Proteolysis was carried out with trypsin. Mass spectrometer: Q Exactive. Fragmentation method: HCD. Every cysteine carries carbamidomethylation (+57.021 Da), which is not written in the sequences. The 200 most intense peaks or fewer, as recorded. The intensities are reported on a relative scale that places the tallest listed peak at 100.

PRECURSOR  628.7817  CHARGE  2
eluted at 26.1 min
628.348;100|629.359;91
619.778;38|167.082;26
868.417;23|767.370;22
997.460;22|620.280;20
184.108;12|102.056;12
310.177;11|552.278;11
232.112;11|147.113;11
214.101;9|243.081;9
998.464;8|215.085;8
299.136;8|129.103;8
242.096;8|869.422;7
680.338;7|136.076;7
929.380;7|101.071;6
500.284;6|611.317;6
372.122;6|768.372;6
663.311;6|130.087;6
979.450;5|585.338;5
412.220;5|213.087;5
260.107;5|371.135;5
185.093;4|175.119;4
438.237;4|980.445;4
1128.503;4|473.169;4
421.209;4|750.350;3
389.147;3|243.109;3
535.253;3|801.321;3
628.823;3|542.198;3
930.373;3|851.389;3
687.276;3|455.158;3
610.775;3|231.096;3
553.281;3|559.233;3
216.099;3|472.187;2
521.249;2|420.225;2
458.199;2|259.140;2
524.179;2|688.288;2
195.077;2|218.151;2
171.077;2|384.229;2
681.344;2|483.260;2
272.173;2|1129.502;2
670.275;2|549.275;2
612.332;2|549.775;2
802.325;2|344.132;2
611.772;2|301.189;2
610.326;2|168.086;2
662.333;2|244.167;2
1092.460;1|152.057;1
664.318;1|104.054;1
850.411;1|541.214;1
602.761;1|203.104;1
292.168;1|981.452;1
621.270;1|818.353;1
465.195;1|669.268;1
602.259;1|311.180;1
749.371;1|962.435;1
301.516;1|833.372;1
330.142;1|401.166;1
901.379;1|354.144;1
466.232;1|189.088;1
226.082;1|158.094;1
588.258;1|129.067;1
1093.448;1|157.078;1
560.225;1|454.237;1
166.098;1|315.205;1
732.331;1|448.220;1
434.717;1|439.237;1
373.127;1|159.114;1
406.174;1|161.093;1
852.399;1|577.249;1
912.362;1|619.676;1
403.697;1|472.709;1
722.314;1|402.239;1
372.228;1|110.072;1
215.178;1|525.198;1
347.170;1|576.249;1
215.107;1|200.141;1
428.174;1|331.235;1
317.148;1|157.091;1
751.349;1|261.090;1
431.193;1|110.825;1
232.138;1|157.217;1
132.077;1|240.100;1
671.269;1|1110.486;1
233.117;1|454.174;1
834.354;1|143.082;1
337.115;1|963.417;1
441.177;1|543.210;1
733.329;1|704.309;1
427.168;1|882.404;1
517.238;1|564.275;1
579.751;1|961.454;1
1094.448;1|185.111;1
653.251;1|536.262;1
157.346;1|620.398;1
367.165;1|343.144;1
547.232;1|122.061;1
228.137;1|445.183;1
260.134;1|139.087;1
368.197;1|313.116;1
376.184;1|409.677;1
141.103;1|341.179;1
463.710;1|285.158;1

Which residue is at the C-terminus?
Lysine [K].

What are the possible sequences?
QMETSQNQYK (confidence 99%)

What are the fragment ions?
101.07 a1, 102.06 E immonium, 104.05 M immonium, 129.10 y1-H2O, 130.09 y1-NH3, 136.08 Y immonium, 147.11 y1, 161.09 internal TS-CO, 171.08 internal TS-H2O, 189.09 internal TS, 203.10 internal ET-CO, 213.09 internal ET-H2O, 216.10 internal SQ, 231.10 internal ET, 232.11 a2, 233.12 a2 isotope, 242.10 b2-H2O, 243.08 b2-NH3, 243.11 internal QN, 260.11 b2, 261.09 internal ME, 292.17 y2-H2O, 299.14 internal TSQ-H2O, 310.18 y2, 311.18 y2 isotope, 317.15 internal TSQ, 330.14 internal SQN, 371.14 b3-H2O, 372.12 b3-NH3, 373.13 b3-NH3 isotope, 389.15 b3, 406.17 internal NQY, 420.23 y3-H2O, 421.21 y3-NH3, 438.24 y3, 439.24 y3 isotope, 458.20 internal SQNQ, 472.19 b4-H2O, 473.17 b4-NH3, 535.25 y4-NH3, 552.28 y4, 553.28 y4 isotope, 619.78 precursor-H2O++, 620.28 precursor-H2O++ isotope, 663.31 y5-NH3, 664.32 y5-NH3 isotope, 680.34 y5, 681.34 y5 isotope, 687.28 b6-H2O, 750.35 y6-NH3, 751.35 y6-NH3 isotope, 767.37 y6, 768.37 y6 isotope, 801.32 b7-H2O, 802.33 b7-H2O isotope, 850.41 y7-H2O, 851.39 y7-NH3, 852.40 y7-NH3 isotope, 868.42 y7, 869.42 y7 isotope, 929.38 b8-H2O, 979.45 y8-H2O, 980.45 y8-H2O isotope, 981.45 y8-H2O 2nd isotope, 997.46 y8, 998.46 y8 isotope, 1110.49 y9-H2O, 1128.50 y9, 1129.50 y9 isotope

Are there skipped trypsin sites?
Missed sites: 0.

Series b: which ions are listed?
b2 and b3.

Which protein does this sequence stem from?
CAP-Gly domain-containing linker protein 1 (CLIP1, O42184, Gallus gallus), residues 998 to 1007.